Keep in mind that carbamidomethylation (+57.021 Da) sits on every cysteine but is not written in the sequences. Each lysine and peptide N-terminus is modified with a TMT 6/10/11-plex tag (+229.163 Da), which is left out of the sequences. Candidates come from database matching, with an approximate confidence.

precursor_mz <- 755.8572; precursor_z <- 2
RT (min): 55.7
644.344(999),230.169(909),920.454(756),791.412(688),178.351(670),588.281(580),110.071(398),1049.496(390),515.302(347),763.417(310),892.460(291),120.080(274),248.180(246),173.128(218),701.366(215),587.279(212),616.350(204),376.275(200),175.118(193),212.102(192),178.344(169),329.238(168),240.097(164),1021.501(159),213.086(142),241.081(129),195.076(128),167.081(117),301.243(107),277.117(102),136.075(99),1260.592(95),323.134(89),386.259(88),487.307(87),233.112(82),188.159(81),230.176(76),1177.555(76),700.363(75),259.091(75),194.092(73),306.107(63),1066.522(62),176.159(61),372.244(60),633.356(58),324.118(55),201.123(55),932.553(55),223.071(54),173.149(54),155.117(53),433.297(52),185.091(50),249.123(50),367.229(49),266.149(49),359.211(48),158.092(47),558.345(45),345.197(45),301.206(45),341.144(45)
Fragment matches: {"immonium F": 120.080, "cleaved tag": 230.169, "y2": 233.112, "a1": 301.243, "b1": 329.238, "b2": 386.259, "a3": 487.307, "b3": 515.302, "a4": 616.350, "b4": 644.344, "a5": 763.417, "b5": 791.412, "a6": 892.460, "b6": 920.454, "a7": 1021.501, "b7": 1049.496, "b8": 1177.555, "b9-H2O": 1260.592}
Top candidate: VGEEFEEQTVD [almost certain]
Modifications: only the fixed ones
Error: -2.6 ppm
Bond coverage: 9 of 10
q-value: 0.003
Species: Homo sapiens
Termini: one end was not made by the enzyme
Residues the ladder does not order: V10-D11

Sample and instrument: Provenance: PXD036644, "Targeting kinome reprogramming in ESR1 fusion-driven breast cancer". Organisms in this study: Homo sapiens and Mus musculus. The sample: material: patient-derived xenograft tumor; clinical group: ER-positive breast cancer; fraction: 04. Peptides were produced with trypsin as the protease. Which instrument and fragmentation? LTQ Orbitrap and HCD.